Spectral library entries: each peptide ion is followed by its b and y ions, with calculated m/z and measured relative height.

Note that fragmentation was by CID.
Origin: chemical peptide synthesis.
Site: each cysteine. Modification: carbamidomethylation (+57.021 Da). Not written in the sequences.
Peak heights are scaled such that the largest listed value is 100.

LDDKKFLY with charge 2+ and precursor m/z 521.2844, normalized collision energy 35
182.081	18	y1
229.118	15	b2
295.165	8	y2
344.145	11	b3
349.715	12	y5++
374.205	3	b6++
407.229	100	y6++
430.747	44	b7++
442.234	2	y3
464.742	45	y7++
472.240	4	b4
570.329	10	y4
600.335	6	b5
698.424	17	y5
747.404	25	b6
813.451	23	y6
860.488	27	b7
928.477	7	y7

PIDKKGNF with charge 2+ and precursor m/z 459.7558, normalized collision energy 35
166.086	2	y1
211.144	20	b2
291.684	1	b5++
320.195	2	b6++
326.171	23	b3
337.151	1	y3
354.687	5	y6++
377.216	20	b7++
411.229	19	y7++
454.266	5	b4
465.246	4	y4
582.361	4	b5
593.341	31	y5
708.367	100	y6
753.425	3	b7
821.452	12	y7

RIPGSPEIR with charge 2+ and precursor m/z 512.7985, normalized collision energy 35
175.119	9	y1
270.192	4	b2
288.203	77	y2
378.206	2	y7++
425.743	2	b8++
608.352	1	b6
658.352	1	y6
737.394	100	b7
755.405	17	y7
850.478	8	b8
868.489	9	y8